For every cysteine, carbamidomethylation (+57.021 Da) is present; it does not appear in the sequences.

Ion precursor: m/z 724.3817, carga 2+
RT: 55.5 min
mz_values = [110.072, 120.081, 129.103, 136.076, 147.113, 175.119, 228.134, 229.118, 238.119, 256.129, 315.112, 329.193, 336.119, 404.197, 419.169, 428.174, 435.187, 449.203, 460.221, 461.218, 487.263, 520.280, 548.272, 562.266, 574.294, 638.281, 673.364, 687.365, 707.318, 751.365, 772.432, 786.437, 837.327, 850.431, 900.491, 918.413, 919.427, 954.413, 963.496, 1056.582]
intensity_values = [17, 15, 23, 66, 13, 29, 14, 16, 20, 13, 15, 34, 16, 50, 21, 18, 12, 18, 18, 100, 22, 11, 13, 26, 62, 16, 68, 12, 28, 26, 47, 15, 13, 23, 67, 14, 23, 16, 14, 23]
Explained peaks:
- y1 +R, 175.119
- y3 +PG, 329.193
- y5 +GT, 487.263
- y6 +S, 574.294
- y7 +V, 673.364
- y8 +V, 772.432
- y9 +Q, 900.491
- y11 +GV, 1056.582
- b2 +LD, 229.118
- b4 +YG, 449.203
- b5 +V, 548.272
- y11-NH3^2, 520.280
- internal VQ, 228.134
- internal GTP-H2O, 238.119
- internal GTP, 256.129
- internal DYG, 336.119
- internal DYGV, 435.187
- imm(Y), 136.076
Possible identities:
1. LDYGVQVVSGTPGR - high
PTMs: none | Theoretical neutral mass: 1446.7467 Da | Protein match: RNA helicase (Esi_0162_0016, D7FLX8) | Protein positions: 144-157 | Taxon: Ectocarpus siliculosus | Residues the ladder does not order: L1-D2, G10-T11, P12-G13

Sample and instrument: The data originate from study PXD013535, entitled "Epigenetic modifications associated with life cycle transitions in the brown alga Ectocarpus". Sample origin: Ectocarpus siliculosus. Conditions of this sample: strain: Ec32; material: histones from isolated nuclei; extract: acid-extracted histones, SDS-PAGE gel band, protease digest. The protease used was trypsin. Tandem mass spectra were obtained on Q Exactive HF-X by means of HCD fragmentation.